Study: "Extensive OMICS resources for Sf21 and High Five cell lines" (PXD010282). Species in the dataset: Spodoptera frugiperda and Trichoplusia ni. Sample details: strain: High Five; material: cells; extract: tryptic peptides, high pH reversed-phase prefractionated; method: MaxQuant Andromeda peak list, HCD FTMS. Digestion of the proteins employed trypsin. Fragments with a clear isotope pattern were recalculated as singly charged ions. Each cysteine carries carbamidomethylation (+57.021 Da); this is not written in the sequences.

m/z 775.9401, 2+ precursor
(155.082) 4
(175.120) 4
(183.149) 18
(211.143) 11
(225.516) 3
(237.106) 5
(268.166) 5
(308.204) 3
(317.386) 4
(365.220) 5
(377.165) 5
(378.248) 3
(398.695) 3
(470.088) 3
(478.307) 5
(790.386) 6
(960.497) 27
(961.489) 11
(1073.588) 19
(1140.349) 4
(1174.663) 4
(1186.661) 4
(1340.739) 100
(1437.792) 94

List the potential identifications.
LPPGLLGLMGEANLR - high

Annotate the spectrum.
internal PG (155.082), y_1 (175.120), a_2 (183.149), b_2 (211.143), internal PGL (268.166), b_4 (365.220), b_5 (478.307), y_7 (790.386), y_9 (960.497), y_10 (1073.588), y_11 (1186.661), y_13 (1340.739), y_14 (1437.792)

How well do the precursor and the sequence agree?
m/z calculated: 775.9398. Resulting error: +0.4 ppm.

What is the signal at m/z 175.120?
The ion observed at m/z 175.120 is y_1. It represents the last residue (R), charge 1+.